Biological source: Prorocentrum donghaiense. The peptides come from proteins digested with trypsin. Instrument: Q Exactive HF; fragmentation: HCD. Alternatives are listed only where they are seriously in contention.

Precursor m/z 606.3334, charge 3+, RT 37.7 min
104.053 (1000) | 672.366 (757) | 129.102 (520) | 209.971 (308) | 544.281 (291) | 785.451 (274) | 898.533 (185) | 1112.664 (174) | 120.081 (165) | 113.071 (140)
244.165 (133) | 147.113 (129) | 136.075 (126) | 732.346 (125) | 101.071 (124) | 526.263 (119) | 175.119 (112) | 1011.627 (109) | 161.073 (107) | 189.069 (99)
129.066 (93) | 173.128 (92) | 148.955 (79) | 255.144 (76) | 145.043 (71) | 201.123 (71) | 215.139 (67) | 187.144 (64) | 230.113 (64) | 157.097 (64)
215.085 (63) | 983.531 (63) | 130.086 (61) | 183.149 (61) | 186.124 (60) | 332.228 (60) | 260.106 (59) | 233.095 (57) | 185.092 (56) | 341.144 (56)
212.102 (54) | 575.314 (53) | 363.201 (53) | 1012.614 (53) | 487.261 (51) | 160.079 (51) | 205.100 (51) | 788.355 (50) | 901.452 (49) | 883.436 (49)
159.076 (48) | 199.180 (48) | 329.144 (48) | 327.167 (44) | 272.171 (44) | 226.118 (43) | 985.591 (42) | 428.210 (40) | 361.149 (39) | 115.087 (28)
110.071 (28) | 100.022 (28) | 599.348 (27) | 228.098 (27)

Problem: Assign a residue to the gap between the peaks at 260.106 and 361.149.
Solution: Observed 101.043, residue mass 101.048, matched to threonine (T).

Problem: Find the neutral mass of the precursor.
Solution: Subtract 1.00728 from the m/z and multiply the result by 3: 1815.978 Da.

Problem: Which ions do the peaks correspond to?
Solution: 101.07 is a2; 104.05 is M immonium; 129.07 is b2; 129.10 is y1-H2O; 130.09 is y1-NH3; 147.11 is y1; 159.08 is internal TG; 161.07 is internal GM-CO; 173.13 is internal VT-CO; 186.12 is internal GK; 187.14 is internal TL-CO; 189.07 is internal GM; 201.12 is internal VT; 205.10 is internal MT-CO; 212.10 is internal PN; 215.09 is internal MT-H2O; 215.14 is internal TL; 233.10 is internal MT; 260.11 is b3; 332.23 is y3; 341.14 is internal PNE; 361.15 is b4; 526.26 is internal PNEGK; 575.31 is y5; 672.37 is y6; 785.45 is y7; 788.36 is b9-H2O; 898.53 is y8; 901.45 is b10-H2O; 1011.63 is y9; 1112.66 is y10

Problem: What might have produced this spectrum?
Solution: AGMTGTSVTLLLPNEGKK (prob. 0.99)

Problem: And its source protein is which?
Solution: RNA helicase (PCOR1329_LOCUS23537, A0ABN9RTA6, Prorocentrum cordatum), residues 452 to 469.

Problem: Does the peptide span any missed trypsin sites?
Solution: Cleavage did not occur after K17; the total is 1.

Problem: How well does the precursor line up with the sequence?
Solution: Theoretical m/z 606.3328; mass error +1.1 ppm.

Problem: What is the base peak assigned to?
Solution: That's M immonium at m/z 104.053, in other words the immonium ion of methionine.